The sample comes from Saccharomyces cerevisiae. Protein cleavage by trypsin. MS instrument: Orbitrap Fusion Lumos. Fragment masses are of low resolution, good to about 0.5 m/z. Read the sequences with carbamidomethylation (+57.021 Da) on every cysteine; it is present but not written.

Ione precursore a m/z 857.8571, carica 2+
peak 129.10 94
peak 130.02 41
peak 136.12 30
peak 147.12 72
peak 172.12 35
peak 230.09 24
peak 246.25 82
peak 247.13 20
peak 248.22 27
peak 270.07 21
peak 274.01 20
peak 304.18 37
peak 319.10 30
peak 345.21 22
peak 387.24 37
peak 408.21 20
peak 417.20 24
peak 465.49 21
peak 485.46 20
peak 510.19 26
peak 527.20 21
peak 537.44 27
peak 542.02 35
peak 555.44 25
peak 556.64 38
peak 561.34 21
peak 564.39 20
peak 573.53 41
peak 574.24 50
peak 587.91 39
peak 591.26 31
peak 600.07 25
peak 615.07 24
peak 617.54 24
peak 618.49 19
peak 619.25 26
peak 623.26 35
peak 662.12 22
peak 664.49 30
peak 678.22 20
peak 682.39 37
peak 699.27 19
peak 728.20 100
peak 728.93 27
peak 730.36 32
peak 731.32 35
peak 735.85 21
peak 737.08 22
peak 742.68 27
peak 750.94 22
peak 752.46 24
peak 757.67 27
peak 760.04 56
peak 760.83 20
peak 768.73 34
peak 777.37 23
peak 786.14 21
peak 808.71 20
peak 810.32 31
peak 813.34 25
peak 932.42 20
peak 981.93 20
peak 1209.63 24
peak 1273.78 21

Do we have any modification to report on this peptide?
Yes. Modification(s): phosphorylation on T3, oxidation on M7 and phosphorylation on S9.

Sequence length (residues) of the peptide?
The peptide has 13 residues.

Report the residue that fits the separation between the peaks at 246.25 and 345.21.
That is a gap of 98.96, so it matches valine (V) (residue mass 99.07).

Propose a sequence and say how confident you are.
RFT[+79.9663]NNDM[+15.9949]DS[+79.9663]IVVK (confidence 99%)

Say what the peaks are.
129.10 a1, 246.25 y2, 147.12 y1, 387.24 b3-H3PO4, 304.18 b2, 730.36 b6-H3PO4, 810.32 b6-H2O, 345.21 y3, 527.20 y5-H3PO4

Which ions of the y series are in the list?
y1, y2 and y3.